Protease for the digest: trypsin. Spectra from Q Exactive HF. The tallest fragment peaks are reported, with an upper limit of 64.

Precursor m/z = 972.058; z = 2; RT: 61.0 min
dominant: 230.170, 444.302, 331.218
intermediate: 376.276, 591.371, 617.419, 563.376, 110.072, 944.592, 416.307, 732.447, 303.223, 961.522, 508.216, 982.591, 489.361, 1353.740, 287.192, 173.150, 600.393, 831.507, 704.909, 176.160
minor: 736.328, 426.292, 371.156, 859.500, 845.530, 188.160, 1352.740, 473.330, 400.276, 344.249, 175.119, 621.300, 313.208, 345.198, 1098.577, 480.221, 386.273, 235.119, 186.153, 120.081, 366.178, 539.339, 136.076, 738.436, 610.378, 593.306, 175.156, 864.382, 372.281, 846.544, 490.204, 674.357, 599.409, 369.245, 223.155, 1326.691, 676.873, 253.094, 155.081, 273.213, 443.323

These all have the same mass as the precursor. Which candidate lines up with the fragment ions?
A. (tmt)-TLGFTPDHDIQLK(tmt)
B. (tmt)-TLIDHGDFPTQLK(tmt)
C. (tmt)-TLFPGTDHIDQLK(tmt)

Final answer: C, (tmt)-TLFPGTDHIDQLK(tmt).

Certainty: 0.99
Peak labels: 230.170 -> tag ion, 444.302 -> b2, 331.218 -> b1, 376.276 -> y1, 591.371 -> b3, 617.419 -> y3, 563.376 -> a3, 110.072 -> immonium H, 416.307 -> a2, 732.447 -> y4, 303.223 -> a1, 961.522 -> b7, 508.216 -> int PGTDH, 982.591 -> y6, 489.361 -> y2, 1353.740 -> y10+i, 600.393 -> y3-NH3, 426.292 -> b2-H2O, 371.156 -> int PGTD, 845.530 -> y5, 1352.740 -> y10, 621.300 -> int PGTDHI, 1098.577 -> b8, 120.081 -> immonium F, 366.178 -> int DHI, 599.409 -> y3-H2O, 1326.691 -> b10, 676.873 -> y10(2+), 253.094 -> int DH, 155.081 -> int PG